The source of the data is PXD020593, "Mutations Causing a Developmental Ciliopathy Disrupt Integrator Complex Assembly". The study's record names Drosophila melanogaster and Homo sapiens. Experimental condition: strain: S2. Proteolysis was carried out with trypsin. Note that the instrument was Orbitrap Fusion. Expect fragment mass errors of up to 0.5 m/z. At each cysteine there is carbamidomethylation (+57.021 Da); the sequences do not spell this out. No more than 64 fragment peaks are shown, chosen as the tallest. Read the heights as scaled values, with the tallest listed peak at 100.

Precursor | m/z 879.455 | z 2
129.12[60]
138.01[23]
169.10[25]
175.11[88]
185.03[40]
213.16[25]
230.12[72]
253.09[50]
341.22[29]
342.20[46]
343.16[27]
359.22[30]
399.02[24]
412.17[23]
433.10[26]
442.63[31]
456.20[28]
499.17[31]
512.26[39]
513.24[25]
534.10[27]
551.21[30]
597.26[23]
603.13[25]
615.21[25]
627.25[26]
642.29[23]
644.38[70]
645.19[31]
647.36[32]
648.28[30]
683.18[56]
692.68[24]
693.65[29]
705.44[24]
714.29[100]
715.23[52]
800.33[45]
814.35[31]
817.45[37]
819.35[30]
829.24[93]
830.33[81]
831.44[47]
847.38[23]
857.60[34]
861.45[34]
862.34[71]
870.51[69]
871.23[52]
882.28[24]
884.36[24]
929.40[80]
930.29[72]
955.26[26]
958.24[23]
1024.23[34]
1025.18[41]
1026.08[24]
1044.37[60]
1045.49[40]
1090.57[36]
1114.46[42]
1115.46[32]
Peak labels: 175.11 (y1 +R); 359.22 (y3 +AI); 644.38 (y6 +PST); 800.33 (y8 +GV); 929.40 (y9 +E); 1044.37 (y10 +D); 512.26 (b4); 714.29 (b6 +SD); 829.24 (b7 +D); 958.24 (b8 +E); 1114.46 (b10 +GV); 341.22 (y3-H2O); 627.25 (y6-NH3); 456.20 (y9-H2O 2+); 253.09 (b2-NH3); 870.51 (p-H2O 2+); 645.19 (y6 isotope); 715.23 (b6 isotope); 1045.49 (y10 isotope); 1115.46 (b10 isotope)
Peptide call: IRLESDDEGVPSTAIR [highly likely, 90%]
Mods: none; Explained intensity: 40%; Cleavages seen: 7 of 15; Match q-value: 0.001; Protein's organism: Drosophila melanogaster; Order taken from the database: I1-E4, S5-D6, G9-V10, P11-T13, A14-I15